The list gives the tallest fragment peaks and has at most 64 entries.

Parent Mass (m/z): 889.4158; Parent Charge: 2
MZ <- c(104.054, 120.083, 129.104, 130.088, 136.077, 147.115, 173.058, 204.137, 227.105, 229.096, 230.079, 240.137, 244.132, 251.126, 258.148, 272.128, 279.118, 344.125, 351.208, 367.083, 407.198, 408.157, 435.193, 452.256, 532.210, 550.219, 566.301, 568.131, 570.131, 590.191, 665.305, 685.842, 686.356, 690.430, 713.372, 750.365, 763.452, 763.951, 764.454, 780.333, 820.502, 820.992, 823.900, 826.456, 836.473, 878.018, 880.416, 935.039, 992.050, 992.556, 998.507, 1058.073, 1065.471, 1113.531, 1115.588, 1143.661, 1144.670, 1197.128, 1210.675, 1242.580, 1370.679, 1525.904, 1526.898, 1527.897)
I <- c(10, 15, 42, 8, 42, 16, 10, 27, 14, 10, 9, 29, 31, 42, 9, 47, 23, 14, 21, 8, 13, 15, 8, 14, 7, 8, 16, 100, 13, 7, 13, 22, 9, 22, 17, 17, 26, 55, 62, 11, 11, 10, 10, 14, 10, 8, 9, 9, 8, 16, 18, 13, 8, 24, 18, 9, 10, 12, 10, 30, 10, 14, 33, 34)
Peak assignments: 147.115 [y1 +K]; 204.137 [y2 +G]; 351.208 [y3 +F]; 452.256 [y4 +T]; 566.301 [y5 +N]; 713.372 [y6 +F]; 826.456 [y7 +I]; 998.507 [y9 +GD]; 1113.531 [y10 +D]; 1242.580 [y11 +E]; 1370.679 [y12 +K]; 685.842 [y12²⁺]; 750.365 [y13²⁺ +E]; 823.900 [y14²⁺ +F]; 279.118 [b2 +MF]; 665.305 [b5 +EKE]; 780.333 [b6 +D]; 1065.471 [b9 +GDI]; 129.104 [y1-H2O]; 130.088 [y1-NH3]; 251.126 [a2]; 880.416 [prec-H2O²⁺]; 104.054 [imm M]; 120.083 [imm F]
Call: MFEKEDGDIFNTFGK
How sure: 90%
Molecular formula: C80H116N18O26S; Intensity explained: 36%; Bonds covered: 13 of 14; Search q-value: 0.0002; Protein's organism: Carnobacterium maltaromaticum; Measured neutral mass: 1776.817 Da; Stretches of unproven order: G7-D8

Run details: Sample details: material: bacterial cells; medium: meat simulation medium; time: exponential growth phase. Protease used: trypsin. Fragmentation was carried out by HCD, with Q Exactive HF-X as the instrument.